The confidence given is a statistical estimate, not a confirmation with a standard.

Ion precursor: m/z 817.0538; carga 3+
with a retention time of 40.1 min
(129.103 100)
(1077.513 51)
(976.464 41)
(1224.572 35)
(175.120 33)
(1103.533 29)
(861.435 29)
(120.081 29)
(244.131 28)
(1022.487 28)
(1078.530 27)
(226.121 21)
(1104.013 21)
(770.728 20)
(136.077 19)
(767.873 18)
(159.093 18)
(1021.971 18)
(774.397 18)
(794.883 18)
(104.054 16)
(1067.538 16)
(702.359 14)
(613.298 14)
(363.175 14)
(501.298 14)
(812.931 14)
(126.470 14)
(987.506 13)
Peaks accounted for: 175.12: y1 +R, 774.40: y6, 861.44: y7 +S, 976.46: y8 +D, 1077.51: y9 +T, 1224.57: y10 +F, 1021.97: y17++, 1103.53: y18++ +Y, 244.13: b2 +DK, 613.30: b10++, 794.88: b13++ +FTD, 226.12: b2-H2O, 104.05: imm. M, 120.08: imm. F, 136.08: imm. Y
Best match: DKYDTTMKELFTDSEEDLIR - 90%
Calculated monoisotopic mass: 2448.1366 Da | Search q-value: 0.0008 | Stretches of unproven order: D1-K2, D4-L10, E15-I19

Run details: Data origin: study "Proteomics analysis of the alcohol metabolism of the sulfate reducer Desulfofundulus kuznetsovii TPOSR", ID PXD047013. The sample was sourced from Desulfofundulus sp. TPOSR. The sample: strain: TPOSR (DSM 110707); genome: GCF_011393055.1; material: cells; treatment: lactate (20 mM) as electron donor; time: mid-exponential phase. Digestion: trypsin. Recorded with HCD fragmentation (instrument: Orbitrap Exploris 480).